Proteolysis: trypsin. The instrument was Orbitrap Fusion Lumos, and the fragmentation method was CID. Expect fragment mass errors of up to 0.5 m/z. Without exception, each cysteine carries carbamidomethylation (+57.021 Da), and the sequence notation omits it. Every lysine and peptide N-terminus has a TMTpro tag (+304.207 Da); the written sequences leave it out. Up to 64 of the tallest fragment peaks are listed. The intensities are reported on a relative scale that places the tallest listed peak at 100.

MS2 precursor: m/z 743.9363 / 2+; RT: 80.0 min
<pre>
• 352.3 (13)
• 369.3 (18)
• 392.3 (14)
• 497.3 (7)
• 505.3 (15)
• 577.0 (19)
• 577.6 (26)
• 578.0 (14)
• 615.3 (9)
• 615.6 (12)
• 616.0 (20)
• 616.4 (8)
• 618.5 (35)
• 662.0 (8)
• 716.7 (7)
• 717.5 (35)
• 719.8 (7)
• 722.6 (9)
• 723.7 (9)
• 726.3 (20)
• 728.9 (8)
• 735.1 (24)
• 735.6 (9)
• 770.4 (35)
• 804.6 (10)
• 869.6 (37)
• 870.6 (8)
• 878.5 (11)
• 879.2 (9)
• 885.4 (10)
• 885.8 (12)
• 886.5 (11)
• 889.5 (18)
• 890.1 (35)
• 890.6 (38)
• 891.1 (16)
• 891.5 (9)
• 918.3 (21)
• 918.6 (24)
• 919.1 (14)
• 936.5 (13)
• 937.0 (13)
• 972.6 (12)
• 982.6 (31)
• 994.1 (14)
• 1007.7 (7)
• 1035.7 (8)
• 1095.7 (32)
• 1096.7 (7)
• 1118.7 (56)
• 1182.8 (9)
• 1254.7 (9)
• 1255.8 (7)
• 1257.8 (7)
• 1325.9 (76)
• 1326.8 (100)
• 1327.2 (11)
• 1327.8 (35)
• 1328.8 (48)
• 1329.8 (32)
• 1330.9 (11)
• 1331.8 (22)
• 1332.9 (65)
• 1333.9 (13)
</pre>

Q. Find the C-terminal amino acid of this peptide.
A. Arginine (R)

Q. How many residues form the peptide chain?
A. 10 residues in total.

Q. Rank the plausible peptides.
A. SLLVSWQPPR
Certainty: very high, 99%

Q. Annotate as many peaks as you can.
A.
1118.7  b7
869.6  y7
618.5  b3
770.4  y6
717.5  b4
1095.7  y9
982.6  y8
735.1  precursor-18^2
369.3  y3
505.3  b2
392.3  b1
352.3  y3-17
972.6  b6-18
804.6  b5
870.6  y7 iso1
1096.7  y9 iso1
497.3  y4

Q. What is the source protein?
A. Fibronectin (FN1, P02751), residues 2009 to 2018.

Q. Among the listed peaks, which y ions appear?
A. y3, y4, y6, y7, y8 and y9.

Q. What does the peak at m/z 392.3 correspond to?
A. m/z 392.3 is labelled b1, which refers to the first residue (S), charge 1+.